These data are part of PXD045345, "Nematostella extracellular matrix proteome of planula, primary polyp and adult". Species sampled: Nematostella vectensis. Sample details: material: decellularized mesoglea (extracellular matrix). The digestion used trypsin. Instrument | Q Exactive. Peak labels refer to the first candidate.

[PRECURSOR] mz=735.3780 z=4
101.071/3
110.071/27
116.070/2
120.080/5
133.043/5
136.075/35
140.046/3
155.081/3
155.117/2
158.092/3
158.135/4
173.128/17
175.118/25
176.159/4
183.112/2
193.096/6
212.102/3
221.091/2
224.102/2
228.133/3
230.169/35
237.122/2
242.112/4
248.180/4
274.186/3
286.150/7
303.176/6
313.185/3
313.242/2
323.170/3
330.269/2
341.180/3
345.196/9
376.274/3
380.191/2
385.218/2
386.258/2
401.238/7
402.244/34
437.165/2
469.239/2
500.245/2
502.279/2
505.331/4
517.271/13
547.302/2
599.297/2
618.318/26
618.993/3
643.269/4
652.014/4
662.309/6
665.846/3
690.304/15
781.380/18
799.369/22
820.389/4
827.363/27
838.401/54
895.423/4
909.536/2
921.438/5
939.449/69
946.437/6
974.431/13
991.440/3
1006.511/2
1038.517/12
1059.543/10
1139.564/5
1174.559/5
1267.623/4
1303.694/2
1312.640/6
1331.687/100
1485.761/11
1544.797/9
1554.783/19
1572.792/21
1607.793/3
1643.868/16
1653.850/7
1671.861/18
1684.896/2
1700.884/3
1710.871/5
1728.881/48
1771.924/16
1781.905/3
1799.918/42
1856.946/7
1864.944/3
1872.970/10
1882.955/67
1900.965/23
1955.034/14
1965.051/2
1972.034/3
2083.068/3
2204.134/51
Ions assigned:
y_1 +R	175.118
y_2 +Q	303.176
y_3 +V	402.244
y_4 +D	517.271
y_5 +T	618.318
y_6 +Y	781.380
y_7 +G	838.401
y_8 +T	939.449
y_9 +V	1038.517
y_10 +T	1139.564
y_12 +GA	1267.623
y_16	1607.793
y_17 +K(+229.16)	1965.051
b_1 +(+229.16)-D	345.196
b_4 +GQC(+57.02)	690.304
b_5 +H	827.363
b_6 +F	974.431
b_7 +K(+229.16)	1331.687
b_9 +PG	1485.761
b_10 +S	1572.792
b_11 +V	1671.861
b_12 +G	1728.881
b_13 +A	1799.918
b_14 +T	1900.965
y_1-NH3	158.092
y_2-NH3	286.150
y_3-NH3	385.218
y_4-NH3	500.245
y_7-H2O	820.389
y_8-H2O	921.438
b_10-H2O	1554.783
b_11-H2O	1653.850
b_12-H2O	1710.871
b_13-H2O	1781.905
b_14-H2O	1882.955
b_16-H2O	2083.068
a_3	502.279
a_4	662.309
a_5	799.369
a_6	946.437
a_7	1303.694
a_10	1544.797
a_11	1643.868
a_12	1700.884
a_13	1771.924
a_14	1872.970
int PG	155.081
int GY-CO	193.096
int GY	221.091
int PGS-H2O	224.102
int VQ	228.133
int PGS	242.112
int PGSV	341.180
int GYTD	437.165
int PGSVGA	469.239
int FK(+229.16)	505.331
immonium Q	101.071
immonium H	110.071
immonium F	120.080
immonium C(cam)	133.043
immonium Y	136.075
intact tag	230.169
Proposed peptide: (+229.16)-DGQC(+57.02)HFK(+229.16)PGSVGATVTGYTDVQR
Assignment confidence: very high, 99%
Molecular formula: C121[13C]8H202N34[15N]2O40S | Monoisotopic mass: 2937.4809 Da | Matched intensity: 83% | Cleavages seen: 19 of 22 | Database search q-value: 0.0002 | Protein's organism: Nematostella vectensis | Order taken from the database: G2-C4, P8-G9